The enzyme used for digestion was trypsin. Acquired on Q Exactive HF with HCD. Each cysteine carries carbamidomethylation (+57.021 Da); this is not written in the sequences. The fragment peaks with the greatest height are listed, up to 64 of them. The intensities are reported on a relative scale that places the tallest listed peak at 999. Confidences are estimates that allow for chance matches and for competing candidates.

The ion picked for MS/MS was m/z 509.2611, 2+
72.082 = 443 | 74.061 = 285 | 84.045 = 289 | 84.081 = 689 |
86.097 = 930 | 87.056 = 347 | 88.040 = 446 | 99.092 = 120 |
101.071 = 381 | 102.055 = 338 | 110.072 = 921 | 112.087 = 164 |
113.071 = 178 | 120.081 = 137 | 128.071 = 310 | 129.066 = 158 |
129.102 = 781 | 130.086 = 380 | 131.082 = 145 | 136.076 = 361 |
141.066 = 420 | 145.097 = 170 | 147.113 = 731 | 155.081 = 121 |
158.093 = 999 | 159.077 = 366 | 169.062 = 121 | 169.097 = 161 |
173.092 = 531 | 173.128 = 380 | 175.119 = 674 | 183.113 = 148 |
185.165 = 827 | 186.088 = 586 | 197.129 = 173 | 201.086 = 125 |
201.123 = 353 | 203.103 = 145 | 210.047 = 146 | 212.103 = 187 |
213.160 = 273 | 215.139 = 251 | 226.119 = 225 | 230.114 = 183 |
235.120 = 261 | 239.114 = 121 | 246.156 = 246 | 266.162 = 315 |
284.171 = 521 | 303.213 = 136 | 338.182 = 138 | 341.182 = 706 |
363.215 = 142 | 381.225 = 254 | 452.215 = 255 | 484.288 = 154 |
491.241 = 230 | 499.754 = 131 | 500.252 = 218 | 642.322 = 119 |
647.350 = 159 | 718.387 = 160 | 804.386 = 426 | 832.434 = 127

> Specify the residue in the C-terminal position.
It is lysine (K).

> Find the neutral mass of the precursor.
Multiplying (m/z − 1.00728) by 2 gives a neutral mass of 1016.508 Da.

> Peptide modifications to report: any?
No, none to report.

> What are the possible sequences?
NANAYTVHK
Confidence in the match: 99%

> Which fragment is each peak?
imm. V = 72.08, imm. T = 74.06, imm. K-NH3 = 84.08, a1 = 87.06, imm. H = 110.07, y1-H2O = 129.10, y1-NH3 = 130.09, imm. Y = 136.08, y1 = 147.11, a2 = 158.09, b2-NH3 = 169.06, b2 = 186.09, y2-H2O = 266.16, y2 = 284.17, int TVH = 338.18, y4 = 484.29, p-H2O++ = 500.25, y5 = 647.35, y6 = 718.39, y7 = 832.43

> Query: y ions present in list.
y1, y2, y4, y5, y6 and y7.

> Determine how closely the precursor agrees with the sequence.
m/z (calc) = 509.2592; error = +3.6 ppm.

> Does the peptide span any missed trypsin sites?
None.

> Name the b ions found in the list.
b2.